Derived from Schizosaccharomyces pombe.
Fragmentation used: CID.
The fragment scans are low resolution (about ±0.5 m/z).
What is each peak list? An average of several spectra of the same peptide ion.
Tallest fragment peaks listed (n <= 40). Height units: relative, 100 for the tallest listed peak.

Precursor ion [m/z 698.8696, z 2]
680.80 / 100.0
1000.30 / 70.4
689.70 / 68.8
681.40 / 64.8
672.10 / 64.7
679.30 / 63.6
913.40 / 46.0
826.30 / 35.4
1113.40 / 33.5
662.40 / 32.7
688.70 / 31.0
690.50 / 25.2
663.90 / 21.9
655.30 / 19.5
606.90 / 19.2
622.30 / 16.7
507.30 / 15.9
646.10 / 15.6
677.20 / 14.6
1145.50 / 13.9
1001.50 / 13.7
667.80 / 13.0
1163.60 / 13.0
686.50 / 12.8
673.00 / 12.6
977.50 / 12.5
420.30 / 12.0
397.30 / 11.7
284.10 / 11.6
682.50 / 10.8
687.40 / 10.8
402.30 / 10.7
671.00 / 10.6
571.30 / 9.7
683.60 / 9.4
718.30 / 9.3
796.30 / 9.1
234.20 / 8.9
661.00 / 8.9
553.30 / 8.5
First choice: ALVISSFGDSSVSK
Certainty: high, 99%
Backbone bonds with an ion: 10 of 13; Organism: Schizosaccharomyces pombe; Residues the ladder does not order: A1-L2, S11-V12, S13-K14
Annotated peaks: 234.20 = y2, 284.10 = b3, 397.30 = b4, 402.30 = y4-H2O, 420.30 = y4, 507.30 = y5, 553.30 = b6-H2O, 571.30 = b6, 606.90 = y12^2+, 622.30 = y6, 679.30 = y7, 689.70 = precursor-H2O^2+, 718.30 = b7, 826.30 = y8, 913.40 = y9, 977.50 = b10, 1000.30 = y10, 1113.40 = y11, 1145.50 = b12-H2O, 1163.60 = b12